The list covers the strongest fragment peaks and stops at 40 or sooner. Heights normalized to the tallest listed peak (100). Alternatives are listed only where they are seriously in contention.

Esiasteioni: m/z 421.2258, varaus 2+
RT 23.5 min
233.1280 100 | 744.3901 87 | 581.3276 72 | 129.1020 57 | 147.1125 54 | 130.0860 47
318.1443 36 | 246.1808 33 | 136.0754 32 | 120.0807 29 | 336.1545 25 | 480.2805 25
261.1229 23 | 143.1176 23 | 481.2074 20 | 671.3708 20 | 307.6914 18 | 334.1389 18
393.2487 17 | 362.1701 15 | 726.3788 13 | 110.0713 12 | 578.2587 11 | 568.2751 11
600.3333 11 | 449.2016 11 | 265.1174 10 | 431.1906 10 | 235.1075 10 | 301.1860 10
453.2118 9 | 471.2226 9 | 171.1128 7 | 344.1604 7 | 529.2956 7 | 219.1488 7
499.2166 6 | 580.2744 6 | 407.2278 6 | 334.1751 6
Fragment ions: 120.0807 is imm. F | 129.1020 is y1-H2O | 130.0860 is y1-NH3 | 147.1125 is y1 | 246.1808 is y2 | 334.1751 is a3 | 344.1604 is b3-H2O | 362.1701 is b3 | 393.2487 is y3 | 431.1906 is b4-H2O | 449.2016 is b4 | 480.2805 is y4 | 578.2587 is b5-H2O
Proposed peptide: DVFSFVK
Certainty: fairly confident
Molecular formula: C41H60N8O11
Precursor mass error: -1.3 ppm
Matched intensity: 35%
Protein match: FERM and PDZ domain-containing protein 4 (FRMPD4, Q14CM0)
Taxon: Homo sapiens

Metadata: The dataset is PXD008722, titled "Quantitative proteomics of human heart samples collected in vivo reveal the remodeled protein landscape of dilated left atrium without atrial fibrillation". Biological source: Homo sapiens. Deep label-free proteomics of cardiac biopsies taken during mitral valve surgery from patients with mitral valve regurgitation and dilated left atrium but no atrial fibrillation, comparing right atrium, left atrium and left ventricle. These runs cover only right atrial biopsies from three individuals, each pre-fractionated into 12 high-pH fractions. The sample: material: right atrium biopsy; clinical group: mitral valve regurgitation; fraction: 3. Proteolytic enzyme: trypsin. The spectra come from Q Exactive, and fragmentation was by HCD.